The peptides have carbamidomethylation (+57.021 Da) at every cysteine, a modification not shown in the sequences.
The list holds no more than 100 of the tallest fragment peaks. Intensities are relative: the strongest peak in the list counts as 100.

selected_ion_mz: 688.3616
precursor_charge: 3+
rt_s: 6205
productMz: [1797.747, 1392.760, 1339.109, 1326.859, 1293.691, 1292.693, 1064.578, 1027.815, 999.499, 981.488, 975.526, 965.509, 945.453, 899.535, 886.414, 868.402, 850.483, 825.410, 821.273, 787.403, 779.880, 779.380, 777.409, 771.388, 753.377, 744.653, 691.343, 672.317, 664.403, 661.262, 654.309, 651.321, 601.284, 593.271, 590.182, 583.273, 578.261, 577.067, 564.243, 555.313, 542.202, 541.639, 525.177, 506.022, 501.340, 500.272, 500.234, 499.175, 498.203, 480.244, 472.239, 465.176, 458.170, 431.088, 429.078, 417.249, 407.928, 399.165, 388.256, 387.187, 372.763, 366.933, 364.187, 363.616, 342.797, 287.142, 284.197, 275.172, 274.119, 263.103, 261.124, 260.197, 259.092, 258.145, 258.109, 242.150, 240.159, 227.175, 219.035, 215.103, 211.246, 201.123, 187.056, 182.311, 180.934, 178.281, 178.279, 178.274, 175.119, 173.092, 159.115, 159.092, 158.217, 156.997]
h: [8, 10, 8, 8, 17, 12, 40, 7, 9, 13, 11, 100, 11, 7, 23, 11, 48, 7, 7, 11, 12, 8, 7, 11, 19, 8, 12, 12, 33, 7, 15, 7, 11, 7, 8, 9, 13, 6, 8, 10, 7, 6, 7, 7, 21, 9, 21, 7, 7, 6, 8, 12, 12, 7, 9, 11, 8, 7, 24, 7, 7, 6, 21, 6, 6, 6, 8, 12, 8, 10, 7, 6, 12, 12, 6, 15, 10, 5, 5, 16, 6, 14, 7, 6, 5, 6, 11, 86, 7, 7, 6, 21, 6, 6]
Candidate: GAEELTAVDIVDWYLLQK, probability 99%
Theoretical neutral mass: 2062.0623 Da; Error: +0.3 ppm; Intensity explained: 52%; Cleavages seen: 13 of 17; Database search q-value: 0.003; Specificity: one end was not made by the enzyme; Order not fixed by the main ion series: G1-E3, E4-L5, Q17-K18
Annotation: 159.092 immonium W, 173.092 int TA, 215.103 int VD, 227.175 int LL, 242.150 int LQ, 258.109 b3, 258.145 y2-NH3, 259.092 int EE, 275.172 y2, 387.187 int TAVD, 388.256 y3, 465.176 int DWY, 472.239 a5, 500.234 b5, 501.340 y4, 564.243 int VDWY, 578.261 int DWYL, 583.273 b6-H2O, 601.284 b6, 654.309 b7-H2O, 664.403 y5, 672.317 b7, 753.377 b8-H2O, 771.388 b8, 850.483 y6, 868.402 b9-H2O, 886.414 b9, 965.509 y7, 981.488 b10-H2O, 999.499 b10, 1064.578 y8, 1292.693 y10, 1293.691 y10 13C

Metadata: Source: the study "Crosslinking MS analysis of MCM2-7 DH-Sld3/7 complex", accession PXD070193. Sampled organism(s): Saccharomyces cerevisiae. Crosslinking mass spectrometry was used to check the 3D organisation of the phosphorylated MCM2-7 double hexamer bound to Sld3-Sld7, especially the flexible Sld3/7 regions, in support of cryo-EM models. A single BS3-crosslinked preparation was digested and fractionated by size exclusion chromatography, and each fraction was analysed by LC-MS/MS, with some fractions injected twice. BS3-crosslinked complex, glycerol gradient purified, acetone precipitated, reduced, alkylated, LysC/trypsin digested, C18 StageTip desalted, Superdex 30 SEC fractionated; nanoLC-MS/MS on Orbitrap Fusion Lumos. Recorded for this sample: run type: fraction series; material: purified MCM2-7 double hexamer-Sld3/Sld7 protein complex; treatment: BS3 crosslinking; dose: 5 mM BS3; extract: tryptic peptides, size exclusion enriched crosslinked peptides; fraction: SEC fraction 8. Enzyme: trypsin. Measured on Orbitrap Fusion Lumos.